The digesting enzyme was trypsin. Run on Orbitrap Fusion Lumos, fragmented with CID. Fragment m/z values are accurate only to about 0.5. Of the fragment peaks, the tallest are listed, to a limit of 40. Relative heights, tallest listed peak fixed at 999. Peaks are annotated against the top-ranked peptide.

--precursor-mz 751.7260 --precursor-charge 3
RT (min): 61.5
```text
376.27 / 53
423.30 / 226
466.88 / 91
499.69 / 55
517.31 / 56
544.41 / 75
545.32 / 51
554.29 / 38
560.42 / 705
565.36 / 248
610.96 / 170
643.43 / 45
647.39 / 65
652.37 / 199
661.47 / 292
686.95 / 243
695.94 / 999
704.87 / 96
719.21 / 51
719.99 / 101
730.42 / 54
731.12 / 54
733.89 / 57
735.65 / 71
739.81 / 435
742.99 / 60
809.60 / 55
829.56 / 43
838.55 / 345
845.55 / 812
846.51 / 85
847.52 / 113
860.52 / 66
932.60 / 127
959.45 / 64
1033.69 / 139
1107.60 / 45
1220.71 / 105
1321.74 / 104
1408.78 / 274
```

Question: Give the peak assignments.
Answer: 376.27 y1 +K(+229.16), 560.42 y3 +PS, 661.47 y4 +T, 845.55 y6 +PS, 423.30 y6++, 932.60 y7 +S, 466.88 y7++, 1033.69 y8 +T, 517.31 y8++, 647.39 b4, 860.52 b6 +VN, 1107.60 b8 +SC(+57.02), 554.29 b8++, 1220.71 b9 +I, 610.96 b9++, 1321.74 b10 +T, 1408.78 b11 +S, 704.87 b11++, 847.52 b14++ +PST, 643.43 y4-H2O, 730.42 y5-H2O, 652.37 b10-H2O++, 695.94 b11-H2O++, 838.55 b14-H2O++, 846.51 y6 isotope

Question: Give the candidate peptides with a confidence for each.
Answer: (+229.16)-ASQMVNSC(+57.02)ITSPSTPSK(+229.16) 0.99

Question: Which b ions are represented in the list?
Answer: b4, b6, b8, b9, b10, b11 and b14.